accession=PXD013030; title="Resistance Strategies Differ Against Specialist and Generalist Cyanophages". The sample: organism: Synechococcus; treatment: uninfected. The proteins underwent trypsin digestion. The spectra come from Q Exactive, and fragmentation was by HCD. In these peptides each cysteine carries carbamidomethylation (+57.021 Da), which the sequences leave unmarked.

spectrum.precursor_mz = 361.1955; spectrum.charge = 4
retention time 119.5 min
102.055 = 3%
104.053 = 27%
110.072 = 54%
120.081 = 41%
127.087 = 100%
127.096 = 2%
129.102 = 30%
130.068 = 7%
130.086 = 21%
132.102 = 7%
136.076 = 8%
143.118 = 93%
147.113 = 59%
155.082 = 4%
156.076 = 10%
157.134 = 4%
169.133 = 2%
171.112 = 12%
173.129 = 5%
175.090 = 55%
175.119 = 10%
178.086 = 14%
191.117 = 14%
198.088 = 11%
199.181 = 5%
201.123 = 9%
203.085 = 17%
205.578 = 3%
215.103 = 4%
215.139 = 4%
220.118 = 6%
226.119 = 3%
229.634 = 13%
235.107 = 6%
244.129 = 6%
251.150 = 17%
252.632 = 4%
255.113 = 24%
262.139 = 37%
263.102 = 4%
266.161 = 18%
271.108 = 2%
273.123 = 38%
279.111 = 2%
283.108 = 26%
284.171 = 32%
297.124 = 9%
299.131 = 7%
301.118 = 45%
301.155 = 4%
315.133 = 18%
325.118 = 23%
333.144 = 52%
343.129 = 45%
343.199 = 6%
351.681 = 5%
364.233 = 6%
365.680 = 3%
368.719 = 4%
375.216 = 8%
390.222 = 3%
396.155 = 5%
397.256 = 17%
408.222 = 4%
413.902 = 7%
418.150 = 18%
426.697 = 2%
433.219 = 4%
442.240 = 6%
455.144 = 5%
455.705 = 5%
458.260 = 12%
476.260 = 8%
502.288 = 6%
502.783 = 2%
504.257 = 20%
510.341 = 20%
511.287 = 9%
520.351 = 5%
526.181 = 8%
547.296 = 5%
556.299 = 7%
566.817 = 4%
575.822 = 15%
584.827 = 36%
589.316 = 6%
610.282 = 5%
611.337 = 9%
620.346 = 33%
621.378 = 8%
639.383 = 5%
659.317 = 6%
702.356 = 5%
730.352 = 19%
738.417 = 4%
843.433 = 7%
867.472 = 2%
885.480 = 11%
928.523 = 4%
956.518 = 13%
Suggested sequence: AMAFREPELLHK - 0.99
Formula: C65H104N18O17S | Mass error: -1.3 ppm | Bond coverage: 8 of 11 | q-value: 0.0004 | Stretches of unproven order: A1-M2, F4-E6
Interpreted peaks:
- 147.11: y1
- 175.09: a2
- 110.07: H immonium
- 120.08: F immonium
- 584.83: y9^2+
- 620.35: y10^2+
- 284.17: y2
- 129.10: y1-18
- 104.05: M immonium
- 130.09: y1-17
- 504.26: int AFRE
- 510.34: y4
- 266.16: y2-18
- 397.26: y3
- 203.09: b2
- 575.82: y9-18^2+
- 611.34: y10-18^2+
- 375.22: int AFR
- 413.90: y10^3+
- 502.29: y8-18^2+
- 364.23: int LLH
- 639.38: y5
- 433.22: int FRE
- 368.72: y6^2+
- 390.22: y9^3+
- 102.06: E immonium
- 502.78: y8-17^2+